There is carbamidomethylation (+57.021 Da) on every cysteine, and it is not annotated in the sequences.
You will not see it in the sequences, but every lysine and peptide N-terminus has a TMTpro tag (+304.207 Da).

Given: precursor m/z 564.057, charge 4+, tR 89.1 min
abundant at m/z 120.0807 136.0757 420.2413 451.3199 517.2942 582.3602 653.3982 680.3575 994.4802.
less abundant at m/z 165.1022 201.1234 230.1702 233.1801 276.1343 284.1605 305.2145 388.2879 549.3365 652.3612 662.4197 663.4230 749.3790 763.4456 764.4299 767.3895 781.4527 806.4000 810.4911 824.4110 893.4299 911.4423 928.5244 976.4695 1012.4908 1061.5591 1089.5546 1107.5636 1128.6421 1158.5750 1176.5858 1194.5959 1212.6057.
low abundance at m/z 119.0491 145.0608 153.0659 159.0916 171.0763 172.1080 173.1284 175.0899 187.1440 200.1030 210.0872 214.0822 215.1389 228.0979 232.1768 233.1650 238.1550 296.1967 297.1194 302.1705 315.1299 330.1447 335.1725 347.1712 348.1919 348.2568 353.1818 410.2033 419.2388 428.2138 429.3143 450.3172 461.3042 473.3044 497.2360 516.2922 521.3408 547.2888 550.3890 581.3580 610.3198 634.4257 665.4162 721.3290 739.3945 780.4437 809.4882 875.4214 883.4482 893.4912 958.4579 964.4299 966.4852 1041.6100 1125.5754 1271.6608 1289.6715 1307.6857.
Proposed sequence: DPYSGSTISLFQAMK, 0.99
Modifications: only the fixed ones | Explained intensity: 76% | Bond coverage: 14 of 14 | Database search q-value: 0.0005 | Order taken from the database: none
Ion assignments: immonium F 120.0807, immonium Y 136.0757, SG internal 145.0608, QA-CO internal 172.1080, IS-CO internal 173.1284, TI-CO internal 187.1440, QA internal 200.1030, IS internal 201.1234, TI internal 215.1389, FQ internal 276.1343, STI-H2O internal 284.1605, STI internal 302.1705, whole tag 305.2145, FQA internal 347.1712, SLF internal 348.1919, b1 420.2413, y1 451.3199, b2 517.2942, y2 582.3602, a3 652.3612, y3 653.3982, b3 680.3575, a4 739.3945, b4-H2O 749.3790, y4-H2O 763.4456, y4-NH3 764.4299, b4 767.3895, y4 781.4527, b5-H2O 806.4000, b5 824.4110, a6 883.4482, b6-H2O 893.4299, b6 911.4423, y5 928.5244, b7-H2O 994.4802, b7 1012.4908, y6 1041.6100, b8-H2O 1107.5636, b8 1125.5754, y7 1128.6421, b9-H2O 1194.5959, b9 1212.6057, b10-H2O 1307.6857

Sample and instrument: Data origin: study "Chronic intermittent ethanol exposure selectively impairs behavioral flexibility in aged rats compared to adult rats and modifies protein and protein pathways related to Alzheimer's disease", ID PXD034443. In terms of species, the sample is from Rattus norvegicus. The sample: material: hippocampus; time: aged (70 weeks old at start); tmt mix: ethanol gavage and water gavage rats; fraction: 13. Cleavage enzyme: trypsin. Data were collected on Q Exactive HF.